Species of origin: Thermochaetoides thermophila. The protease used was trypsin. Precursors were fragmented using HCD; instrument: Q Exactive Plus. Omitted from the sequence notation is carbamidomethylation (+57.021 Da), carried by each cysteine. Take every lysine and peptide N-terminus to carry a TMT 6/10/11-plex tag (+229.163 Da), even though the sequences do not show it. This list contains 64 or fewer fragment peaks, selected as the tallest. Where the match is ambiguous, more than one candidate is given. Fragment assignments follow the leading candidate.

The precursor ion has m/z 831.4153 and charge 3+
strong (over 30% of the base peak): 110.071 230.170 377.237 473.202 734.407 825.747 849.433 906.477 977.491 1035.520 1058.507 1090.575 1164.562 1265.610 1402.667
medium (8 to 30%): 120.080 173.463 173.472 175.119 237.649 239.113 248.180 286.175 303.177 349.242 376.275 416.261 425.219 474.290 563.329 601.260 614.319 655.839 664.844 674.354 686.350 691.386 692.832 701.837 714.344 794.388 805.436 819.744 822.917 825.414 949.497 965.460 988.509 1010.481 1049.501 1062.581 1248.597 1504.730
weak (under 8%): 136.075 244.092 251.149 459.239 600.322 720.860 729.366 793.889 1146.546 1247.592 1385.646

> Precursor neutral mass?
2491.224 Da, which is the difference m/z − 1.00728 multiplied by 3.

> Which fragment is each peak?
| m/z | ion |
|---|---|
| 175.119 | y1 +R |
| 303.177 | y2 +Q |
| 416.261 | y3 +L |
| 563.329 | y4 +F |
| 691.386 | y5 +Q |
| 805.436 | y6 +N |
| 906.477 | y7 +T |
| 1035.520 | y8 +E |
| 1164.562 | y9 +E |
| 1265.610 | y10 +T |
| 1402.667 | y11 +H |
| 701.837 | y11 2+ |
| 1058.507 | y17 2+ |
| 377.237 | b1 +F |
| 474.290 | b2 +P |
| 734.407 | b4 +PY |
| 849.433 | b5 +D |
| 977.491 | b6 +Q |
| 1090.575 | b7 +L |
| 614.319 | b8 2+ +H |
| 664.844 | b9 2+ +T |
| 729.366 | b10 2+ +E |
| 793.889 | b11 2+ +E |
| 965.460 | b14 2+ +TNQ |
| 1146.546 | y9-H2O |
| 1247.592 | y10-H2O |
| 1385.646 | y11-NH3 |
| 692.832 | y11-H2O 2+ |
| 1049.501 | y17-H2O 2+ |
| 655.839 | b9-H2O 2+ |
| 349.242 | a1 |
| 949.497 | a6 |
| 1062.581 | a7 |
| 825.414 | precursor-H2O 3+ |
| 825.747 | precursor-NH3 3+ |
| 239.113 | int. HT |
| 244.092 | int. DQ |
| 251.149 | int. LH |
| 473.202 | int. PPYD |
| 601.260 | int. PPYDQ |
| 714.344 | int. PPYDQL |
| 110.071 | immonium H |
| 120.080 | immonium F |
| 136.075 | immonium Y |
| 230.170 | cleaved tag |
| 794.388 | b11 2+ 13C |
| 1248.597 | y10-H2O 13C |

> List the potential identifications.
1. FPPYDQLHTEETNQFLQR (prob. 99%)

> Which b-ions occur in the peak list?
b1, b2, b4, b5, b6, b7, b8, b9, b10, b11 and b14.

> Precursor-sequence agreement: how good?
Calc. m/z 831.4184, error -3.8 ppm.